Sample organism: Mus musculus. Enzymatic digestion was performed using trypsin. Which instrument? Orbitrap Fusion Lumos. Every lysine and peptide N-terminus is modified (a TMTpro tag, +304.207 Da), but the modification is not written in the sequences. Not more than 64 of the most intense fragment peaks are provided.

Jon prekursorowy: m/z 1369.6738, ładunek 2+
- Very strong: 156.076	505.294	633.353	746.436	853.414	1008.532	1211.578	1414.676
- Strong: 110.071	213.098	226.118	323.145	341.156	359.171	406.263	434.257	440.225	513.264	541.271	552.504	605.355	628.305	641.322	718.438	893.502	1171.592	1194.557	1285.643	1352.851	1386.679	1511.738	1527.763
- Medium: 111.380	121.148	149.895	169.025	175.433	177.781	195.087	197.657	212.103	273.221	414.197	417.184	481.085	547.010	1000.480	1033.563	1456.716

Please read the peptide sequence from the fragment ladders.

The precursor has m/z 1369.6738 and charge 2+, which gives a neutral mass of 2737.333 Da.

Take water plus a proton (19.018) as the start and read the y series from the C-terminus:
y1 156.076: +137.058 = H
y2 213.098: +57.022 = G
y3 341.156: +128.058 = Q
y4 440.225: +99.069 = V
y5 541.271: +101.046 = T
y6 628.305: +87.034 = S
y8 853.414: +225.109 = a gap consistent with P + Q
y9 1000.480: +147.066 = F
y11 1211.578: +211.098 = a gap consistent with N + P
MH+ - last y ion: 1526.76 = an open gap

b-ion ladder, read starting at the N-terminus, from a single proton (1.007):
b1 434.257: +433.250 = E with the terminal +304.21
b2 505.294: +71.037 = A
b3 633.353: +128.059 = Q
b4 746.436: +113.083 = L/I
b5 893.502: +147.066 = F
b6 1008.532: +115.030 = D
b7 1171.592: +163.060 = Y
b8 1285.643: +114.051 = N
b9 1414.676: +129.033 = E
b10 1527.763: +113.087 = L/I

So far the sequence reads EAQLFDYNEL<211.098>F<225.109>STVQGH, with masses in place of the unread parts. Mass does not tell L from I, so L stands for either.

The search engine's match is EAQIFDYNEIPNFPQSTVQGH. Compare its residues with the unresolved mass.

Gap 211.098 -> PN (211.096)
Gap 225.109 -> PQ (225.111)
Calculated mass 2737.331 Da; observed 2737.333 Da.

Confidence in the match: 0.99
Ions assigned: 633.353 -> b3, 1008.532 -> b6, 853.414 -> y8, 1211.578 -> y11, 1414.676 -> b9, 156.076 -> y1, 746.436 -> b4, 505.294 -> b2, 434.257 -> b1, 213.098 -> y2, 628.305 -> y6, 893.502 -> b5, 341.156 -> y3, 1527.763 -> b10, 1285.643 -> b8, 541.271 -> y5, 1171.592 -> b7, 323.145 -> y3-18, 1386.679 -> a9, 718.438 -> a4, 440.225 -> y4, 1194.557 -> y11-17, 641.322 -> int(PQSTVQ), 605.355 -> a3, 406.263 -> a1, 359.171 -> int(PNF), 226.118 -> int(PQ), 110.071 -> immonium H, 513.264 -> int(PQSTV), 212.103 -> int(PN), 1000.480 -> y9, 414.197 -> int(PQST), 195.087 -> y2-18